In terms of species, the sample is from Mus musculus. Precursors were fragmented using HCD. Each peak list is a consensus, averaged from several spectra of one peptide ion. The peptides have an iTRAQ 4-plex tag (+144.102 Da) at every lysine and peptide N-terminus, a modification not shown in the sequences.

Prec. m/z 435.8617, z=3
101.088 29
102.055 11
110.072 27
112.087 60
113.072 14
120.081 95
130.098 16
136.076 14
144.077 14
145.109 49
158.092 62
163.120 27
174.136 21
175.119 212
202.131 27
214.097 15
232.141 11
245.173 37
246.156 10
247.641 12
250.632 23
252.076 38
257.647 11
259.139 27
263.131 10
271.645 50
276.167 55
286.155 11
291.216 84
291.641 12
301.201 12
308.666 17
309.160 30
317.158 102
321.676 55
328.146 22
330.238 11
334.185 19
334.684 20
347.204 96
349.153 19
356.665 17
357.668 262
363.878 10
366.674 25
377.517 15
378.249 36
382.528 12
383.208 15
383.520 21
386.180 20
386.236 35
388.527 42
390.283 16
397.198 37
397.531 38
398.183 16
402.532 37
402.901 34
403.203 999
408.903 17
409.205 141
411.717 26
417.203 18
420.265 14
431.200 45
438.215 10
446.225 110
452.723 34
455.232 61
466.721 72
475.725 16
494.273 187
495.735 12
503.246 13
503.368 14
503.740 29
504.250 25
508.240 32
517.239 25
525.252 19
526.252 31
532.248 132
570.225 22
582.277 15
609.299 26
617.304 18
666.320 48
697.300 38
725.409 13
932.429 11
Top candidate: GDS(+79.97)RGDFATR
Estimated confidence: 0.99
Modified residues: phosphorylation on S3
Elemental formula: C47[13C]3H81N17[15N]O21P
Explained intensity: 61%
Cleavages seen: 9 of 9
Protein: Fibrinogen alpha chain (Fga, E9PV24)
Residues: 281-290
Protein's organism: Mus musculus
Order taken from the database: none
Fragment ions: 112.09 (immonium R-NH3) | 120.08 (immonium F) | 145.11 (cleaved tag) | 158.09 (y1-NH3) | 174.14 (a1) | 175.12 (y1) | 202.13 (b1) | 247.64 (y4 2+) | 259.14 (y2-NH3) | 271.65 (b4-H3PO4 2+) | 276.17 (y2) | 317.16 (b2) | 347.20 (y3) | 357.67 (b6-H3PO4 2+) | 386.18 (b3-H3PO4) | 403.20 (prec-H3PO4 3+) | 411.72 (y7 2+) | 431.20 (b7-H3PO4 2+) | 446.23 (y8-H3PO4 2+) | 466.72 (b8-H3PO4 2+) | 494.27 (y4) | 503.74 (y9-H3PO4 2+) | 504.25 (y9-H3PO4 2+ 13C) | 609.30 (y5) | 666.32 (y6) | 932.43 (b8-H3PO4)